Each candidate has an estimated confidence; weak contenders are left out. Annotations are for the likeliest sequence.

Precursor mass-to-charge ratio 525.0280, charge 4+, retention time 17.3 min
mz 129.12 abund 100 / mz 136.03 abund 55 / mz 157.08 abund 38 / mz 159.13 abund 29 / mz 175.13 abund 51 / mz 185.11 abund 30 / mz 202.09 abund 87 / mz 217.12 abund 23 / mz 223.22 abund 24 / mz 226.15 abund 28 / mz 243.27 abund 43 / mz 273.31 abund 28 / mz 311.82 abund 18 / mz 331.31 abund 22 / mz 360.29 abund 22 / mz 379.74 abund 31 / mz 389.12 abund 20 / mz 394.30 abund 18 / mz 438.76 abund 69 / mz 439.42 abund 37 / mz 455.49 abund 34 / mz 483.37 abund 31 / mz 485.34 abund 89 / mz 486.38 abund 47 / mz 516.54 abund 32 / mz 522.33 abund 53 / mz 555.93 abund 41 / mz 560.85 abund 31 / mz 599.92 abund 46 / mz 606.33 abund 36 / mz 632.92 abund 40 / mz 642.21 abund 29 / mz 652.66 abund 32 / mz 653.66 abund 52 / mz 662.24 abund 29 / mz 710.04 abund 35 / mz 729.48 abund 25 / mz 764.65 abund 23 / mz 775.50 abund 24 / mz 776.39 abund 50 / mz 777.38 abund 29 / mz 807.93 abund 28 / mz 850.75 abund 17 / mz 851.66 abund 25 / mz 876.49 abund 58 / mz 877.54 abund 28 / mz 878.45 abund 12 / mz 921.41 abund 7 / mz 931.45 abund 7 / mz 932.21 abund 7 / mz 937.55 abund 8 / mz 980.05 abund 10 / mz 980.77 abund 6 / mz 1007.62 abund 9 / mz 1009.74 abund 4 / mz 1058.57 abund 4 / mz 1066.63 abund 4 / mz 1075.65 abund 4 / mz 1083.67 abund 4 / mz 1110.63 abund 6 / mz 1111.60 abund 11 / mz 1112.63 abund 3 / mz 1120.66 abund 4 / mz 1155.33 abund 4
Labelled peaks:
175.13	y1
522.33	y4
876.49	y7
438.76	y7 2+
1007.62	y8
1120.66	y9
560.85	y9 2+
652.66	y11 2+
710.04	y12 2+
516.54	y13 3+
599.92	y15 3+
632.92	y16 3+
202.09	b2
157.08	y1-H2O
185.11	b2-NH3
662.24	b6-NH3
775.50	b7-H2O
360.29	a4
136.03	imm Y
877.54	y7 iso1
Potential peptides:
- SNVSYKNPSLMPKEPHIR 99%
Mods: none
Chemical formula: C92H149N27O27S
Theoretical neutral mass: 2096.0837 Da
Precursor mass error: -0.4 ppm
Explained intensity: 42%
Bond coverage: 10 of 17
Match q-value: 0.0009
Protein: FACT complex subunit SPT16 (SUPT16H, Q9Y5B9)
Residues: 508-525
Precursor neutral mass: 2096.083 Da

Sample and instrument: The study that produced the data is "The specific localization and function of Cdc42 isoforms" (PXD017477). The sample analysed here came from Homo sapiens. Experimental condition: strain: HEK; material: cell lysate; extract: GFP-Trap immunoprecipitation, on-bead trypsin/LysC digest; time: 2 days after transfection. Peptides were generated by digestion with trypsin. Measured on Orbitrap Fusion (HCD). Fragments were measured at unit resolution, so match them within 0.5 m/z.